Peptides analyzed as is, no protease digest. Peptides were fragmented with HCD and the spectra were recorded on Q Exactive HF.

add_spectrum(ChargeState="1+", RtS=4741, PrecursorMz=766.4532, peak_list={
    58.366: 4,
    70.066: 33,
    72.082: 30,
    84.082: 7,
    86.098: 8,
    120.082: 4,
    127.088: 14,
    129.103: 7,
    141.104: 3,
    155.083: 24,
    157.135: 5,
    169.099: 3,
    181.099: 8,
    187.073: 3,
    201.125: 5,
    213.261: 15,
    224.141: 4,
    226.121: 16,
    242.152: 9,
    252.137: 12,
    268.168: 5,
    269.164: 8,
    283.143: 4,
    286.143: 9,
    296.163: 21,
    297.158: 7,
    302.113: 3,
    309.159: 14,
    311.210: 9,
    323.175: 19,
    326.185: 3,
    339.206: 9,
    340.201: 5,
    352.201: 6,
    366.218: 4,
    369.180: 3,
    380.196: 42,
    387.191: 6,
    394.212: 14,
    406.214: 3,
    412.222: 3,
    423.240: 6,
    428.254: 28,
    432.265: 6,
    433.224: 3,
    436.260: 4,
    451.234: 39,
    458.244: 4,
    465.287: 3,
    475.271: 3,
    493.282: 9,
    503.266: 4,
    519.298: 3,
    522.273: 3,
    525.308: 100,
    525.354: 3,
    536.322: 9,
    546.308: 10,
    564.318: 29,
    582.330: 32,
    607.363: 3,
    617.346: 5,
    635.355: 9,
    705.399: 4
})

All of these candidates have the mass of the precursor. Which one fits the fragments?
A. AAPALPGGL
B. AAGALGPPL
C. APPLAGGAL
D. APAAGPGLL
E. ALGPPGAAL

Candidate E.

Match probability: 98%
Peak annotations: y6 525.308, P immonium 70.066, y7 582.330, b7 564.318, y5 428.254, int GP 155.083, int PPGA 323.175, int PGA 226.121, int GP-CO 127.088, int PPGAA 394.212, int GPPG 309.159, int GPP 252.137, b7-H2O 546.308, b3 242.152, b4 339.206, b6 493.282, a7 536.322, b8 635.355, a4 311.210, L/I immonium 86.098, int PGAA 297.158, int LGP 268.168, a2 157.135, b8-H2O 617.346, b5 436.260, a8 607.363, b6-H2O 475.271, a6 465.287